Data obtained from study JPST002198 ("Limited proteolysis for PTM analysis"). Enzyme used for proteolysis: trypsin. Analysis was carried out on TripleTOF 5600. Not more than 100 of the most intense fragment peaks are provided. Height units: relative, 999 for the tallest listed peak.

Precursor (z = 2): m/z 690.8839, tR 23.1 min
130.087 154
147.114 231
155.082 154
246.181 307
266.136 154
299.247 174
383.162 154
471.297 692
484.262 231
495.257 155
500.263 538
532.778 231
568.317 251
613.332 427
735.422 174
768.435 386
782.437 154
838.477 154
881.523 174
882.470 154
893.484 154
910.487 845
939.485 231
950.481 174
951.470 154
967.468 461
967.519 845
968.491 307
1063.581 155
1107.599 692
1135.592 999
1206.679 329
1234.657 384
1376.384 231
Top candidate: SGAQRLPAEGPAVK
Match confidence: good
Other candidates: none in contention
Modifications: none; Chemical formula: C59H101N19O19; Theoretical neutral mass: 1379.7521 Da; Mass error: +0.8 ppm; Explained intensity: 68%; Cleavages seen: 7 of 13; Species: Mycobacterium tuberculosis; Residues whose order the peaks leave open: S1-R5, P7-E9
Peak annotations: 147.114 -> y1 | 246.181 -> y2 | 471.297 -> y5 | 768.435 -> y8 | 881.523 -> y9 | 500.263 -> b5 | 613.332 -> b6 | 910.487 -> b9 | 967.519 -> b10 | 484.262 -> b10(2+) | 532.778 -> b11(2+) | 1135.592 -> b12 | 1234.657 -> b13 | 130.087 -> y1-NH3 | 950.481 -> b10-NH3 | 1107.599 -> a12 | 155.082 -> GP internal